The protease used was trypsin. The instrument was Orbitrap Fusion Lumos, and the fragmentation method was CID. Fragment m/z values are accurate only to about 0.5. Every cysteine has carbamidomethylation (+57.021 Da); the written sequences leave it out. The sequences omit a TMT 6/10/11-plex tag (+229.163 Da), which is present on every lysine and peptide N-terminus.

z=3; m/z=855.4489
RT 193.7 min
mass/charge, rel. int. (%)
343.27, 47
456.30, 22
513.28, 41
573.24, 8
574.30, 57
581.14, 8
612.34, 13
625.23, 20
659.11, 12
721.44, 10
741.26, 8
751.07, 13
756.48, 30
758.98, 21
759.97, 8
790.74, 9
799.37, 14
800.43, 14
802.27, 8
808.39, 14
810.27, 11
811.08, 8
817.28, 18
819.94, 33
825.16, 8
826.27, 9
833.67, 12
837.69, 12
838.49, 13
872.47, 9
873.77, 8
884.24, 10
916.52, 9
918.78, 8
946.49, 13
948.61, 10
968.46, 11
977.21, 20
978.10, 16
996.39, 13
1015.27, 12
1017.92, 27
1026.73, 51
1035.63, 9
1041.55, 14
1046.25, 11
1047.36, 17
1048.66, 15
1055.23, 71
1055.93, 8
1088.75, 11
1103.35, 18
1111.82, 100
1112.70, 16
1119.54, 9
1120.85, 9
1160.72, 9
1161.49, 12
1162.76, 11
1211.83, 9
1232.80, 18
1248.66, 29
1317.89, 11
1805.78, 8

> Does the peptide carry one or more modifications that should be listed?
Yes: oxidation on M13 and oxidation on M16.

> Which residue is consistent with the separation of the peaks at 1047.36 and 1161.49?
A difference of 114.13 is observed; it matches asparagine (N), residue mass 114.04.

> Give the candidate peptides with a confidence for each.
  GSSIPQFTNSPTM[Oxidation]VIM[Oxidation]VGLPAR	confident, 99%

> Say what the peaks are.
y3 at 343.27, y4 at 456.30, y5 at 513.28, y6 at 612.34, y8 at 872.47, y12++ at 659.11, y15++ at 810.27, y18++ at 996.39, b4 at 574.30, b6 at 799.37, b7 at 946.49, b8 at 1047.36, b9 at 1161.49, b10 at 1248.66, b15 at 1805.78, b16++ at 977.21, b17++ at 1026.73, b18++ at 1055.23, b19++ at 1111.82, y7-H2O at 741.26, b18-H2O++ at 1046.25

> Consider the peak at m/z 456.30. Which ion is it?
m/z 456.30 is assigned as y4, that is, the last 4 residues (LPAR), charge 1+.